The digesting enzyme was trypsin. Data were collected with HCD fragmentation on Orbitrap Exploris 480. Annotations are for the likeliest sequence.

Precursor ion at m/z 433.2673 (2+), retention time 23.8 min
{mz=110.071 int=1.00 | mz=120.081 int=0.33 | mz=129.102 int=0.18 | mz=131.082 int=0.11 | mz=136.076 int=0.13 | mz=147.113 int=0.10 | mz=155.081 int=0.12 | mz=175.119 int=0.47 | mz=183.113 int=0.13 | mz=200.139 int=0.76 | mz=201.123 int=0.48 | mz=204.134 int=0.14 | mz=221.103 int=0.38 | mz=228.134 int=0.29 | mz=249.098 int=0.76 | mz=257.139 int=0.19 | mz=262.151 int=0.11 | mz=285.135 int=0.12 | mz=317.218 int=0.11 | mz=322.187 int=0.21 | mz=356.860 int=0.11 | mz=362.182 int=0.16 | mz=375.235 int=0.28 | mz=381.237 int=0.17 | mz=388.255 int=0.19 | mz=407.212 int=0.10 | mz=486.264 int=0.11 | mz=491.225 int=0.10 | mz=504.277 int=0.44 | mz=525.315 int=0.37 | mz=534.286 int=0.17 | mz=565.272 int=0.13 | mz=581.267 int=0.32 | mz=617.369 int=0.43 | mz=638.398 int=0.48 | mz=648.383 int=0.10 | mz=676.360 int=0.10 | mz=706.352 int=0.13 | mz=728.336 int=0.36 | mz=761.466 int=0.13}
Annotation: 110.071 Imm-H, 200.139 a(2), 638.398 y(6), 525.315 y(5), 228.134 b(2), 322.187 IHA internal, 388.255 y(4), 129.102 y(1)-H2O, 204.134 y(2), 317.218 y(3), 147.113 y(1)
Hits:
1) NLIHALGK: 0.99
Chemical formula: C39H68N12O10 | Order not fixed by the main ion series: N1-L2